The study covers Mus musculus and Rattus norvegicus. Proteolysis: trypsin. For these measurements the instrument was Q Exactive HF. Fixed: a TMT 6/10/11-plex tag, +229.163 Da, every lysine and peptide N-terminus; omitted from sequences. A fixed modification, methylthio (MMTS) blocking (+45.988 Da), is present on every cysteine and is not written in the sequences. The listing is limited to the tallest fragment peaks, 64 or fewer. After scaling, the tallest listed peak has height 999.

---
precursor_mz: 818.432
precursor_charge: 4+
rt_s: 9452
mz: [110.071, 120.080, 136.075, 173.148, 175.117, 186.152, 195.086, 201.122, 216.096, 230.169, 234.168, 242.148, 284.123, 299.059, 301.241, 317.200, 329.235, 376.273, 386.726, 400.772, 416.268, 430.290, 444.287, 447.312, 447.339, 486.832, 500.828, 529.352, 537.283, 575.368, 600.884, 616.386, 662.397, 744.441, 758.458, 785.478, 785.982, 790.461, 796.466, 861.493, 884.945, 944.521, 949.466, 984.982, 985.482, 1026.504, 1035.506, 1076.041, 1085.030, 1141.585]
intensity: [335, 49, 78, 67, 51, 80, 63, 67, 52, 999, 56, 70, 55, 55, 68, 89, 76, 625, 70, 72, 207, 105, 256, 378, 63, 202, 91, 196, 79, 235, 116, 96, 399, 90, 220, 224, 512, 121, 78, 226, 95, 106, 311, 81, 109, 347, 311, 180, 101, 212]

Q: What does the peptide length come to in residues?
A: 27 residues in total.

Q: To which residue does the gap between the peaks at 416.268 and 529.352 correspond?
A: Subtraction gives 113.084, which matches the residue mass of leucine or isoleucine (L/I) (113.084).

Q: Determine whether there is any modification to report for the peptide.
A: No, nothing to report.

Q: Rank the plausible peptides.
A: SVLSQAEEATVGHTEEATVIQAQSQAK
Confidence: near certain, 99%
Also possible: none

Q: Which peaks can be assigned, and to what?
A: 110.071 Imm-H | 195.086 internal GH | 201.122 internal LS | 216.096 internal SQ | 230.169 cleaved tag | 242.148 internal IQ | 317.200 b1 | 376.273 y1 | 386.726 y5-18^2 | 416.268 b2 | 447.312 y2 | 529.352 b3 | 575.368 y3 | 616.386 b4 | 662.397 y4 | 744.441 b5 | 790.461 y5 | 861.493 y6 | 884.945 b15^2 | 944.521 b7 | 949.466 b16^2 | 984.982 b17^2 | 985.482 b17^2+i | 1026.504 b18-18^2 | 1035.506 b18^2 | 1076.041 b19-18^2 | 1085.030 b19^2 | 1141.585 b20^2

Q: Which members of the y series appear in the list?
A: y1, y2, y3, y4, y5 and y6.

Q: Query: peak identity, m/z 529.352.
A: mz=529.352; ion=b3; description=the first 3 residues (SVL), charge 1+

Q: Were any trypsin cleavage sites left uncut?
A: None were missed.

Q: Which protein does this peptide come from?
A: A-kinase anchor protein 5 (Akap5, P24587, Rattus norvegicus), residues 320 to 346.